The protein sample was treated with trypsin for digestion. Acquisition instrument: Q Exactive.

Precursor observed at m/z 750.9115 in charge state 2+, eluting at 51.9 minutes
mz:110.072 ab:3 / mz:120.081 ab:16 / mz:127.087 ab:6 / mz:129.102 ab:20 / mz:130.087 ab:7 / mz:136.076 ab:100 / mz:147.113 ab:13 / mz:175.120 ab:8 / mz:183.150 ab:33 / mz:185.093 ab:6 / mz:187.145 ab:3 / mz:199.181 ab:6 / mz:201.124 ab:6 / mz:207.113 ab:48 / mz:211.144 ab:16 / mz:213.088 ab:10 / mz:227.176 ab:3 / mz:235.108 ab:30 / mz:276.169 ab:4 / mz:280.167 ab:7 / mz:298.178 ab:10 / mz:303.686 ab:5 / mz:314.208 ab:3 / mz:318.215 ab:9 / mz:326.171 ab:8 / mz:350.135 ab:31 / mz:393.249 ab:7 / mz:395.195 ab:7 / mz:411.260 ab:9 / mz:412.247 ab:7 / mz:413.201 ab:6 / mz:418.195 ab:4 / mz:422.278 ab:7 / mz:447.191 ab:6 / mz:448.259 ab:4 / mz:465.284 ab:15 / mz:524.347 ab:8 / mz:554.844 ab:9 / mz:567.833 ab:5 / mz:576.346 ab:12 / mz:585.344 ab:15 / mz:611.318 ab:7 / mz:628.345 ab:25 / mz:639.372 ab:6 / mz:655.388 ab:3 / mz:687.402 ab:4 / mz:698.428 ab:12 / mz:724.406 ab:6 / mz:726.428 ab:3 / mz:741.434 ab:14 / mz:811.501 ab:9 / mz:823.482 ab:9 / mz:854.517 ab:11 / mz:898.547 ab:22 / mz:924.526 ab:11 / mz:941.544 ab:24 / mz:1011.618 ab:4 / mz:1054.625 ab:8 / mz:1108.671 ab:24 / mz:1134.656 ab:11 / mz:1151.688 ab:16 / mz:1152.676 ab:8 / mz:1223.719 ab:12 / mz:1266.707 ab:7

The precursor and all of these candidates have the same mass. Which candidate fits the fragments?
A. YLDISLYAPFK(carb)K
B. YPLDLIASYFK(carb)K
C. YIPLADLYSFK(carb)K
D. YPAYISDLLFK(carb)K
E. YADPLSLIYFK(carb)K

Chosen: E (YADPLSLIYFK(carb)K).

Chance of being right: 90%
Peaks accounted for:
mz,ion
120.081,immonium F
129.102,y1-H2O+
130.087,y1-NH3+
136.076,immonium Y
147.113,y1+
183.150,internal PL-CO
185.093,internal DP-CO
199.181,internal LI-CO
201.124,internal LS
207.113,a2+
211.144,internal PL
213.088,internal DP
227.176,internal LI
235.108,b2+
280.167,internal PLS-H2O
298.178,internal PLS
314.208,internal LSL
318.215,y2+
326.171,internal DPL
350.135,b3+
411.260,internal PLSL
413.201,internal DPLS
447.191,b4+
448.259,y3-NH3+
465.284,y3+
524.347,internal PLSLI
567.833,y9-NH3++
576.346,y9++
611.318,y4-NH3+
628.345,y4+
724.406,y5-NH3+
741.434,y5+
854.517,y6+
924.526,y7-NH3+
941.544,y7+
1054.625,y8+
1134.656,y9-NH3+
1151.688,y9+
1266.707,y10+